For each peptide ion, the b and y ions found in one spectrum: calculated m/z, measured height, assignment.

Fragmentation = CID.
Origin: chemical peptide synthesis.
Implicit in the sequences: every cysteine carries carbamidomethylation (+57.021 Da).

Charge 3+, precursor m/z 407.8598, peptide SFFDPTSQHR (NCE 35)
235.108=11% b2;363.188=15% y6++;420.702=3% y7++;
494.236=100% y8++;497.203=2% b4;567.770=1% y9++

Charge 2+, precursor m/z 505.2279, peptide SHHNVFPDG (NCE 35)
288.119=68% y3;361.672=3% b6++;362.157=2% b3;
410.198=18% b7++;435.187=34% y4;461.712=1% y8++;
467.712=20% b8++;476.200=2% b4;575.268=31% b5;
648.299=1% y6;722.337=100% b6;785.358=1% y7

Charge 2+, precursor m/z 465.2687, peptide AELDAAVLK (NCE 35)
201.087=40% b2;260.197=4% y2;314.171=8% b3;
359.265=2% y3;365.229=3% y7++;429.198=5% b4;
430.302=4% y4;500.235=1% b5;501.340=6% y5;
571.272=1% b6;616.366=26% y6;670.341=4% b7;
729.451=100% y7;783.425=2% b8;858.493=1% y8

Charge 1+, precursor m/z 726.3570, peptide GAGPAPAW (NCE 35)
276.134=4% y2;354.177=10% b5;373.187=100% y3;
444.224=2% y4;451.230=9% b6;522.267=60% b7;
541.277=25% y5;598.298=54% y6;669.336=1% y7

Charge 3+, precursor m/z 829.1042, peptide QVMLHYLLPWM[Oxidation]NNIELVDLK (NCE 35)
260.197=2% y2;375.224=5% y3;474.292=2% y4;
587.376=2% y5;602.816=3% y10++;641.344=1% b10++;
714.862=4% b11++;716.419=8% y6;744.382=100% y12++;
771.883=1% b12++;772.381=3% b6;800.924=14% y13++;
885.465=10% b7;938.997=1% y15++;943.546=2% y8;
949.968=2% b15++;998.549=36% b8;1006.510=3% b16++;
1007.527=2% y16++;1056.044=8% b17++;1057.589=11% y9;
1113.558=4% b18++;1129.589=4% y18++;1204.624=3% y10;
1487.756=2% y12

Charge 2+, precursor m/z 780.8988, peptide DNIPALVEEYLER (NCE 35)
230.077=10% b2;304.162=3% y2;343.161=13% b3;
417.246=4% y3;511.251=2% b5;580.309=7% y4;
609.822=75% y10++;624.335=9% b6;666.364=13% y11++;
709.352=7% y5;723.404=16% b7;838.394=28% y6;
852.446=3% b8;937.463=22% y7;981.489=3% b9;
1050.547=8% y8;1121.584=4% y9;1144.552=3% b10;
1218.636=100% y10;1257.636=3% b11;1386.679=2% b12

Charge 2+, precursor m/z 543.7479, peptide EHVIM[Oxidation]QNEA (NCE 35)
219.098=1% y2;267.109=1% b2;333.140=3% y3;
366.177=4% b3;434.703=7% b7++;461.199=8% y4;
479.261=13% b4;499.224=100% b8++;608.234=13% y5;
626.297=11% b5;721.319=1% y6;754.355=7% b6;
868.398=6% b7

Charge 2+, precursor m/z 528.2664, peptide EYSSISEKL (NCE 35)
260.197=14% y2;293.113=4% b2;382.213=7% y7++;
389.239=10% y3;462.719=2% b8++;463.745=2% y8++;
476.271=100% y4;580.261=2% b5;589.356=14% y5;
676.388=15% y6;763.420=18% y7;796.336=1% b7;
924.431=3% b8

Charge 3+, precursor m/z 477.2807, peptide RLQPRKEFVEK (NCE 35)
147.113=5% y1;276.155=3% y2;326.171=3% y5++;
390.254=8% b6++;398.251=5% b3;454.775=8% b7++;
468.269=6% y7++;516.795=1% y8++;522.292=3% y4;
528.309=9% b8++;577.843=23% b9++;637.367=2% y10++;
642.365=100% b10++;651.405=26% b5

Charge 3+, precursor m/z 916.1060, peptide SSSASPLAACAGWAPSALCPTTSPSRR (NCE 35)
420.173=2% b5;451.246=2% y8++;531.261=2% y9++;
630.309=1% b7;701.346=2% b8;715.364=10% y13++;
750.883=10% y14++;772.384=2% b9;843.923=4% y15++;
872.433=6% y16++;907.952=4% y17++;987.967=19% y18++;
1003.451=2% b11;1023.486=25% y19++;1059.004=17% y20++;
1060.473=8% b12;1115.546=5% y21++;1164.073=100% y22++;
1174.600=1% y10;1207.589=26% y23++;1243.107=6% y24++;
1246.552=2% b13;1286.600=5% b26++;1317.589=1% b14

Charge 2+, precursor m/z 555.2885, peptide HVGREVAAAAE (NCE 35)
219.098=5% y2;237.135=8% b2;290.135=2% y3;
361.172=2% y4;375.206=5% b7++;410.725=19% b8++;
432.209=10% y5;437.225=2% y9++;446.243=80% b9++;
481.762=100% b10++;531.277=2% y6;678.368=8% b6;
749.405=9% b7;820.442=10% b8;873.442=25% y9;
891.480=14% b9;962.517=7% b10;972.511=5% y10

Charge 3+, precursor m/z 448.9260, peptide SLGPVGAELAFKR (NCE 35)
201.123=8% b2;258.145=1% b3;382.227=4% y6++;
544.317=4% y10++;572.827=100% y11++